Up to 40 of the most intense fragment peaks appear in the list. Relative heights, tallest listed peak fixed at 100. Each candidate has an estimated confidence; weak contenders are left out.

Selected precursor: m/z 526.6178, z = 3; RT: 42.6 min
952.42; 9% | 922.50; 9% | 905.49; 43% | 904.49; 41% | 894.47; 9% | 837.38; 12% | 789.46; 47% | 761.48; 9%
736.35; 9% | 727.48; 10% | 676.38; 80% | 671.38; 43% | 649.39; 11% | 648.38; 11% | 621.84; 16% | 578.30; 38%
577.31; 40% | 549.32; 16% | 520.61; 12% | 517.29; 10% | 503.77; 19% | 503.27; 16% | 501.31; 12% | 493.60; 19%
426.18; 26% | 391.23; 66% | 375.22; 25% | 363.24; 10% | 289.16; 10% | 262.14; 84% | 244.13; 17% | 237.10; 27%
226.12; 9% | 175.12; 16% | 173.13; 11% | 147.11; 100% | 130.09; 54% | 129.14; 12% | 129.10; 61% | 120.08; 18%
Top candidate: [+42.0106]-GHVDREDLLNVIR
Probability: 99%
Mods: acetylation on the N-terminus
Calculated monoisotopic mass: 1576.8322 Da
Precursor mass error: -0.4 ppm
Share of listed intensity explained: 17%
Bond coverage: 6 of 12
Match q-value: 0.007
Measured neutral mass: 1576.832 Da
Order taken from the database: D4-D7, N10-I12
Labelled peaks:
- y11^2, 671.38
- b2, 237.10
- b7^2, 426.18
- y12^3, 493.60
- y1, 175.12
- y10^2, 621.84
- parent-H2O^3, 520.61
- y4, 501.31
- y6, 727.48

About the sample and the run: In terms of species, the sample is from Caenorhabditis elegans. The proteins had been digested by trypsin. Spectra were acquired by HCD fragmentation; the instrument was Orbitrap Exploris 480.